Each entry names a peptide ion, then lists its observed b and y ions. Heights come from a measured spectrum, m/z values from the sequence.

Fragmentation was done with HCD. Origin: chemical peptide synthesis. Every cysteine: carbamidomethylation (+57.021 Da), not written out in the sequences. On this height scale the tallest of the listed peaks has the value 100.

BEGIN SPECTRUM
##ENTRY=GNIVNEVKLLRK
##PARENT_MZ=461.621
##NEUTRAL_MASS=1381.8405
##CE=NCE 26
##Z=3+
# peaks
172.072/25% <b2>
285.156/7% <b3>
329.242/2% <y5^2>
378.776/4% <y6^2>
416.298/2% <y3>
443.298/3% <y7^2>
500.319/82% <y8^2>
529.382/4% <y4>
549.853/100% <y9^2>
606.395/54% <y10^2>
657.477/3% <y5>
756.545/2% <y6>
END SPECTRUM

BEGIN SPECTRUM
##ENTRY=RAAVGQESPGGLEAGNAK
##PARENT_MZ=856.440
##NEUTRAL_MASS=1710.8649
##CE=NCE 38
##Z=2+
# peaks
147.113/44% <y1>
218.150/62% <y2>
228.146/4% <b2>
299.183/12% <b3>
332.193/30% <y3>
389.214/47% <y4>
398.251/24% <b4>
455.272/10% <b5>
460.251/52% <y5>
477.244/8% <b10^2>
505.754/16% <b11^2>
562.296/3% <b12^2>
583.331/21% <b6>
589.294/12% <y6>
626.818/8% <b13^2>
662.336/4% <b14^2>
712.374/68% <b7>
759.400/4% <y8>
783.387/3% <b17^2>
799.406/100% <b8>
816.421/3% <y9>
896.458/12% <b9>
913.474/25% <y10>
953.480/20% <b10>
1000.506/9% <y11>
1010.501/64% <b11>
1123.585/34% <b12>
1252.628/62% <b13>
1323.665/22% <b14>
1380.687/21% <b15>
1494.729/13% <b16>
END SPECTRUM

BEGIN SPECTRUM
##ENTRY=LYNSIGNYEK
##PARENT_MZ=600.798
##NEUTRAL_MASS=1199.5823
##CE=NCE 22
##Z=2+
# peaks
147.113/5% <y1>
276.155/4% <y2>
277.155/54% <b2>
391.198/15% <b3>
439.219/4% <y3>
462.725/7% <y8^2>
478.230/11% <b4>
544.256/10% <y9^2>
553.262/5% <y4>
591.314/6% <b5>
610.283/59% <y5>
723.367/20% <y6>
810.399/30% <y7>
924.442/100% <y8>
925.441/33% <b8>
1054.484/1% <b9>
1087.505/12% <y9>
END SPECTRUM

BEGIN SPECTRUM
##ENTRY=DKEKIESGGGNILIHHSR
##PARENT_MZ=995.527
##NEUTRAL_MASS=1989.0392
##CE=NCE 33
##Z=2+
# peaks
175.119/55% <y1>
244.129/10% <b2>
262.151/20% <y2>
373.172/50% <b3>
399.210/35% <y3>
501.267/30% <b4>
536.269/100% <y4>
614.351/35% <b5>
649.353/25% <y5>
743.393/20% <b6>
762.437/35% <y6>
809.445/35% <y15^2>
830.425/15% <b7>
873.966/20% <y16^2>
1103.607/15% <y10>
1160.628/55% <y11>
1247.660/55% <y12>
1376.703/60% <y13>
1489.787/25% <y14>
END SPECTRUM

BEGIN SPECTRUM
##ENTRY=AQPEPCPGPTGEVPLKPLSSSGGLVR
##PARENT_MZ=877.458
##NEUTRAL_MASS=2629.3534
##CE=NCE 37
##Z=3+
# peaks
175.119/12% <y1>
200.103/40% <b2>
274.187/1% <y2>
297.156/3% <b3>
426.198/2% <b4>
444.293/2% <y4>
486.777/6% <y10^2>
501.314/3% <y5>
550.825/6% <y11^2>
588.346/4% <y6>
655.893/5% <y13^2>
675.378/7% <y7>
705.427/3% <y14^2>
762.410/20% <y8>
798.459/3% <y16^2>
848.983/1% <y17^2>
875.495/6% <y9>
878.440/5% <b17^2>
897.510/7% <y18^2>
926.020/7% <y19^2>
972.547/100% <y10>
974.547/51% <y20^2>
1054.562/3% <y21^2>
1100.642/10% <y11>
1103.089/6% <y22^2>
1213.726/4% <y12>
1216.136/2% <y24^2>
1310.779/57% <y13>
1409.848/8% <y14>
1538.890/1% <y15>
1595.911/3% <y16>
1696.959/1% <y17>
1794.012/2% <y18>
1851.033/2% <y19>
1948.086/3% <y20>
END SPECTRUM

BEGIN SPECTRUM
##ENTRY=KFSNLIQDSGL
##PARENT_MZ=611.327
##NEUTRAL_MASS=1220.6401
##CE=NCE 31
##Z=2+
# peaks
132.102/73% <y1>
189.123/100% <y2>
276.155/23% <y3>
352.211/5% <b6^2>
363.203/10% <b3>
391.182/12% <y4>
416.240/5% <b7^2>
477.246/11% <b4>
519.241/28% <y5>
590.330/73% <b5>
632.325/8% <y6>
703.414/95% <b6>
831.472/38% <b7>
946.484/49% <y9>
1033.531/24% <b9>
1090.553/31% <b10>
END SPECTRUM

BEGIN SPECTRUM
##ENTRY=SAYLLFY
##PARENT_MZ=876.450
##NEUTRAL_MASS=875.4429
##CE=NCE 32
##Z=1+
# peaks
159.076/3% <b2>
182.081/1% <y1>
322.140/100% <b3>
329.150/11% <y2>
435.224/42% <b4>
548.308/8% <b5>
695.376/2% <b6>
END SPECTRUM

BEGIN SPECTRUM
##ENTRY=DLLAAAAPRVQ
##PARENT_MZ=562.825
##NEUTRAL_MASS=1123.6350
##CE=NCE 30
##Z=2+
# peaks
147.076/3% <y1>
229.118/89% <b2>
246.145/1% <y2>
285.672/1% <y5^2>
342.202/63% <b3>
356.709/2% <y7^2>
402.246/2% <y3>
413.239/28% <b4>
440.256/1% <b9^2>
448.769/1% <y9^2>
484.277/15% <b5>
499.299/67% <y4>
555.314/10% <b6>
570.336/56% <y5>
626.351/3% <b7>
641.373/89% <y6>
712.410/100% <y7>
783.447/98% <y8>
896.531/12% <y9>
END SPECTRUM

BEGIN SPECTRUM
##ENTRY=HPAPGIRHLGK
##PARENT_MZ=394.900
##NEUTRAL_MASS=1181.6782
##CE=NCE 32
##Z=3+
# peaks
147.113/17% <y1>
204.134/24% <y2>
235.119/27% <b2>
306.156/2% <b3>
317.218/6% <y3>
365.211/4% <b7^2>
390.746/2% <y7^2>
433.741/9% <b8^2>
439.272/100% <y8^2>
454.277/1% <y4>
460.230/2% <b5>
474.791/19% <y9^2>
518.794/11% <b10^2>
523.317/17% <y10^2>
610.378/6% <y5>
723.462/2% <y6>
729.415/9% <b7>
780.484/15% <y7>
877.537/66% <y8>
948.574/11% <y9>
END SPECTRUM

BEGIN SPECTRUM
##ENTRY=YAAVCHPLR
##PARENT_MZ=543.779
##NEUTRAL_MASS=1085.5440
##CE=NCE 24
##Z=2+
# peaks
175.119/14% <y1>
235.108/41% <b2>
306.145/43% <b3>
385.256/32% <y3>
391.211/15% <y6^2>
426.729/100% <y7^2>
462.248/30% <y8^2>
522.315/24% <y4>
682.345/60% <y5>
702.303/18% <b6>
781.414/29% <y6>
852.451/56% <y7>
END SPECTRUM

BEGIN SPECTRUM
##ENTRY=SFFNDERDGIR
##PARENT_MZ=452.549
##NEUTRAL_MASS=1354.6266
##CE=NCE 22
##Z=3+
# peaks
235.108/8% <b2>
345.224/1% <y3>
373.201/6% <y6^2>
430.715/1% <y7^2>
487.736/11% <y8^2>
561.270/100% <y9^2>
634.805/4% <y10^2>
END SPECTRUM